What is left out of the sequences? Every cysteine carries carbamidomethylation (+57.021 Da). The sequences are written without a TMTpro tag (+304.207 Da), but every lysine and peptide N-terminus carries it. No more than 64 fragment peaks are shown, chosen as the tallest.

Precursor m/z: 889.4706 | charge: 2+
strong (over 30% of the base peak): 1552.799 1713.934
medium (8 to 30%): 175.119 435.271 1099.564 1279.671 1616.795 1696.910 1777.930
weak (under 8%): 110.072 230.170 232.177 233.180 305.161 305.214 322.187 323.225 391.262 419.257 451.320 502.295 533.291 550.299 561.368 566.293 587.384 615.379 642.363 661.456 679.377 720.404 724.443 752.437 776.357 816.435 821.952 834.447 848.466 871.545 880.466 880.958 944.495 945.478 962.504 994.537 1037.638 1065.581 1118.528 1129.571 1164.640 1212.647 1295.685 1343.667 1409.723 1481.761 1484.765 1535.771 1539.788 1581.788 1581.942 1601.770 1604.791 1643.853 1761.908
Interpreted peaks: immonium H 110.07; y1 175.12; y2-NH3 305.16; whole tag 305.21; y2 322.19; a1 391.26; b1 419.26; y3 435.27; b2-CH4SO 502.30; y4 550.30; b2 566.29; b3-CH4SO 615.38; b3 679.38; y6 720.40; b4-CH4SO 752.44; b4 816.44; y7 834.45; p-H2O(2+) 880.47; p-NH3(2+) 880.96; b5 944.50; y8-NH3 945.48; y8 962.50; b6-CH4SO 994.54; b7-CH4SO 1065.58; y9 1099.56; b7 1129.57; b8-CH4SO 1164.64; y10 1212.65; b9-CH4SO 1279.67; y11-CH4SO 1295.69; b9 1343.67; p 1777.93
Shortlist:
* NM[Oxidation]LHQNAVDLFR 99%
Mods: oxidation on M2
Molecular formula: C71[13C]7H125N21[15N]2O22S
Theoretical neutral mass: 1776.9266 Da
Explained intensity: 35%
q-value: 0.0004
From protein: Synaptojanin-2-binding protein (SYNJ2BP, A0A9F2NR22)
Residues: 75-86
Organism: Python bivittatus
Precursor neutral mass: 1776.927 Da
Residues the ladder does not order: none

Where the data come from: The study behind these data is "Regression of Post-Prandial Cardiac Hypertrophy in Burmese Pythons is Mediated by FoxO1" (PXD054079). In terms of species, the sample is from Python bivittatus. Ventricle lysed in SDS buffer, reduced/alkylated, SP3 digestion with Lys-C/trypsin, TMTpro 16-plex labelling, high-pH reversed-phase fractionation into 12 fractions, nano C18 LC on Q Exactive HF-X, HCD MS2 data-dependent top-15. Sample conditions: material: heart ventricle tissue; mixed: pooled feeding timepoints (TMT multiplex). Digested with trypsin. Data were collected on Q Exactive HF-X. The software merged each recognised isotope cluster into one peak at charge 1.